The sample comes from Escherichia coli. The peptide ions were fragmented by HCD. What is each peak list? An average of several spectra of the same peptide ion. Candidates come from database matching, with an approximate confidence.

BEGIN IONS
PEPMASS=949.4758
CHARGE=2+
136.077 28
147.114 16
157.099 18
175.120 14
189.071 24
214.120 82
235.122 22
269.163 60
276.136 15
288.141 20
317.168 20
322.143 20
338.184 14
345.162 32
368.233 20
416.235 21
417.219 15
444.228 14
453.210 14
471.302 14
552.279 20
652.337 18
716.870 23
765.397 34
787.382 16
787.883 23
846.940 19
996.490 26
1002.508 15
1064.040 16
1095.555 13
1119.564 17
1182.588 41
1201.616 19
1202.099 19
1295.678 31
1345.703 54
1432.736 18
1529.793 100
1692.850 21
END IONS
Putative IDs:
  Q[Gln->pyro-Glu]QVN[Deamidated]VPLVADIHFDYR (prob. 0.90)
Formula: C87H128N22O26; Calculated mass: 1896.9370 Da; Intensity explained: 14%; Cleavages seen: 4 of 15; Order not fixed by the main ion series: Q1-V5, P6-F13
Fragment ions: y1 at 175.120, y2 at 338.184, y3 at 453.210, y11 at 1345.703, b3-NH3 at 322.143, imm Y at 136.077